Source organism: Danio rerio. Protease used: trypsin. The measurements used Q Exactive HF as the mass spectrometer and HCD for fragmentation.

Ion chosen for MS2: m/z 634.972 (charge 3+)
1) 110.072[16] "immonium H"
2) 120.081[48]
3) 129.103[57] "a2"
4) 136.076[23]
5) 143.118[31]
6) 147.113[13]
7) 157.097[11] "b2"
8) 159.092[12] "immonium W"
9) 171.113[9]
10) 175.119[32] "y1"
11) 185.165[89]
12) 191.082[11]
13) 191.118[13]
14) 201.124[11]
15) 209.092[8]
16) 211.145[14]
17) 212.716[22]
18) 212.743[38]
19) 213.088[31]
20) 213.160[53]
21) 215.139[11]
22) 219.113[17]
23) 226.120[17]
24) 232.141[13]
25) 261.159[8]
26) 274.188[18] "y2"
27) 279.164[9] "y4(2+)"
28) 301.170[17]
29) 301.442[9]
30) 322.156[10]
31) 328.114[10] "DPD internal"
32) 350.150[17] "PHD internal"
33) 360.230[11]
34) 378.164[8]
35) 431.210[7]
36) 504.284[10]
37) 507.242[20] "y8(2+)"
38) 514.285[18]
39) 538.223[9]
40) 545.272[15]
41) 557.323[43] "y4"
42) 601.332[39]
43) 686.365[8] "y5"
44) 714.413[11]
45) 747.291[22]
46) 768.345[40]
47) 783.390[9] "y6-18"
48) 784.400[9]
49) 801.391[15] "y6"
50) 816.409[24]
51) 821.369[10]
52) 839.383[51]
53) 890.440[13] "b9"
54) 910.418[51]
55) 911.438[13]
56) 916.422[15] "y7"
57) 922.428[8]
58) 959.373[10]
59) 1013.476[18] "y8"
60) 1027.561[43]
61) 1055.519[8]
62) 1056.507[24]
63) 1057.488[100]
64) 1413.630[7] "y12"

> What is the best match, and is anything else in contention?
GVVPHDIGDPDDEPWVR (confidence 0.99)

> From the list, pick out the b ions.
b2 and b9.

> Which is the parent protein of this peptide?
Non-lysosomal glucosylceramidase (gba2, E7F5W0), residues 537 to 553.

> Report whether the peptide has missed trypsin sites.
None present.

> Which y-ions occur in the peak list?
y1, y2, y4, y5, y6, y7, y8 and y12.